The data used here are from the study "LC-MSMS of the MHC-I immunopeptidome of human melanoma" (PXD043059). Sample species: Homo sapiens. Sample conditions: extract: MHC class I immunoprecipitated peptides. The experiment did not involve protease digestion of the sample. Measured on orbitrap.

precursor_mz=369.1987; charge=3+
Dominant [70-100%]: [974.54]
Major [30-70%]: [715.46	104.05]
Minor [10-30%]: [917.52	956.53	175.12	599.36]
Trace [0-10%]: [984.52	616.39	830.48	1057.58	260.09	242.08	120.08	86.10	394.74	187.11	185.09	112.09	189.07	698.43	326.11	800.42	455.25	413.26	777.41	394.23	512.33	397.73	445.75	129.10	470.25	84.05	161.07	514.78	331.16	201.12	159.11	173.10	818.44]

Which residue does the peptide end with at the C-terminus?
Arginine, R.

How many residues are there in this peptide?
The peptide has 10 residues.

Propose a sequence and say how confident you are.
MGSDVSVVRR, probability 0.99

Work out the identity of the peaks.
175.12 → y1
616.39 → y5
715.46 → y6
830.48 → y7
917.52 → y8
974.54 → y9
189.07 → b2
413.26 → y3-NH3
512.33 → y4-NH3
599.36 → y5-NH3
698.43 → y6-NH3
956.53 → y9-H2O
161.07 → a2
159.11 → internal-VS-CO
187.11 → internal-VS
242.08 → internal-GSD-H2O
260.09 → internal-GSD
104.05 → imm(M)
112.09 → imm(R-NH3)

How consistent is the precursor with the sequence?
Since the calculated m/z is 369.1976, the error works out to +3.0 ppm.

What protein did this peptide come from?
Saccharopine dehydrogenase-like oxidoreductase (SCCPDH, Q8NBX0), residues 249 to 258.